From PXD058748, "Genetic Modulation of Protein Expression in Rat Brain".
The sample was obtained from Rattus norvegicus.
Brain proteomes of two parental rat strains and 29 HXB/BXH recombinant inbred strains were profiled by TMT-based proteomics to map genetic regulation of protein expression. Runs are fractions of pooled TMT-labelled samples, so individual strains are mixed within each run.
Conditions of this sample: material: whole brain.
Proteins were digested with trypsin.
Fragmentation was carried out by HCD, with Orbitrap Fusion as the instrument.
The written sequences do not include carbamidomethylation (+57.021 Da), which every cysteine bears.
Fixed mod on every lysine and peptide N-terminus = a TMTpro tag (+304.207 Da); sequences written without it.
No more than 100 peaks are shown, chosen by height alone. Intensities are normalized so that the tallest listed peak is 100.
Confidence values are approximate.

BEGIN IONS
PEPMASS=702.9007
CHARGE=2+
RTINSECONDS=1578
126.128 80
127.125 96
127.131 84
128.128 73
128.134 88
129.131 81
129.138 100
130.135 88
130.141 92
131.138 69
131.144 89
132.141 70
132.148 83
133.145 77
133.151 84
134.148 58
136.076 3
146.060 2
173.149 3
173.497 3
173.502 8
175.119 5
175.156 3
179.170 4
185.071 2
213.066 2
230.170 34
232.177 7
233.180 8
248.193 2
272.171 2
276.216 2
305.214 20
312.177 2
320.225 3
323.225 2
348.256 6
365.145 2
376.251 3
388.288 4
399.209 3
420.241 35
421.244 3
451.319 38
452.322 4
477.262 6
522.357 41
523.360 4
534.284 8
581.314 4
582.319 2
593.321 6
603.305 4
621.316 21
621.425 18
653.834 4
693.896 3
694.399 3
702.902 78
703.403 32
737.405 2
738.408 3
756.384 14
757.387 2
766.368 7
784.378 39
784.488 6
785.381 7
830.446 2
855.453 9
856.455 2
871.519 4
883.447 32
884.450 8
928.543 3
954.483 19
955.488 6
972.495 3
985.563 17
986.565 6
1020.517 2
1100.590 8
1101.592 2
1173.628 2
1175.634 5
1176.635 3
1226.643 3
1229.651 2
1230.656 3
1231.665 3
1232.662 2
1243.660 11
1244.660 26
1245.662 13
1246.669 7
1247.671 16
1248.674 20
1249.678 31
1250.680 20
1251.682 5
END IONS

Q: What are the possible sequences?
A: DGGSYVAK
Certainty: 0.99

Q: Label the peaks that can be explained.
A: tag reporter at 126.128, tag reporter at 127.125, tag reporter at 127.131, tag reporter at 128.128, tag reporter at 128.134, tag reporter at 129.131, tag reporter at 129.138, tag reporter at 130.135, tag reporter at 130.141, tag reporter at 131.138, tag reporter at 131.144, tag reporter at 132.141, tag reporter at 132.148, tag reporter at 133.145, tag reporter at 133.151, tag reporter at 134.148, imm. Y at 136.076, cleaved tag at 305.214, int. GGSY at 365.145, b1 at 420.241, b1 isotope at 421.244, y1 at 451.319, y1 isotope at 452.322, b2 at 477.262, y2 at 522.357, y2 isotope at 523.360, b3 at 534.284, a4 at 593.321, b4-H2O at 603.305, b4 at 621.316, y3 at 621.425, prec-H2O 2+ at 693.896, prec-H2O 2+ isotope at 694.399, prec 2+ at 702.902, prec 2+ isotope at 703.403, a5 at 756.384, a5 isotope at 757.387, b5-H2O at 766.368, b5 at 784.378, y4 at 784.488, b5 isotope at 785.381, a6 at 855.453, a6 isotope at 856.455, y5 at 871.519, b6 at 883.447, b6 isotope at 884.450, y6 at 928.543, b7 at 954.483, b7 isotope at 955.488, y7 at 985.563, y7 isotope at 986.565

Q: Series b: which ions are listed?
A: b1, b2, b3, b4, b5, b6 and b7.

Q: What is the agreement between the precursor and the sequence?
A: Calculated m/z: 702.9026; error: -2.7 ppm.

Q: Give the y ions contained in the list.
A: y1, y2, y3, y4, y5, y6 and y7.